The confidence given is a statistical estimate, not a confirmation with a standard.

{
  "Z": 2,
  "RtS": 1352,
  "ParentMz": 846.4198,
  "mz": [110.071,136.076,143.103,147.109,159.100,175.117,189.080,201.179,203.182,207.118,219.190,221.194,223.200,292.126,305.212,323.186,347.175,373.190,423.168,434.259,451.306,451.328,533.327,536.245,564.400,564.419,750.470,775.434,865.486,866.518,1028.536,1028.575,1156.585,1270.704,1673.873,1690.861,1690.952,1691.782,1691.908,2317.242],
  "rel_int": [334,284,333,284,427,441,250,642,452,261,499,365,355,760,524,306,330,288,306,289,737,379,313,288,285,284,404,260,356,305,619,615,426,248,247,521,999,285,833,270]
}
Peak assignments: y2 = 564.400 | y4 = 750.470 | y5 = 865.486 | y6 = 1028.575 | b3 = 292.126 | b4 = 423.168 | b5 = 536.245 | int. MLQ = 373.190 | Imm-Y = 136.076 | tag ion = 305.212
First choice: YAGMLQYDGELK(+304.21) - high, 99%
Modifications: an iTRAQ 8-plex tag on K12; Molecular formula: C69[13C]7H118N17[15N]O23S; Monoisotopic mass: 1690.8543 Da; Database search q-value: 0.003

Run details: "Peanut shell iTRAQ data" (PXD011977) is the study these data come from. The sample is from Arachis hypogaea. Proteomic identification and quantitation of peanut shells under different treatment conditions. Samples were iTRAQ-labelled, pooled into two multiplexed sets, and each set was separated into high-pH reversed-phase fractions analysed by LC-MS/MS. Experimental condition: run type: fraction series; material: shell; extract: high-pH reversed-phase peptide fraction; itraq channels: mixed treatment conditions. The digest was prepared with trypsin. Mass spectrometer: TripleTOF 5600.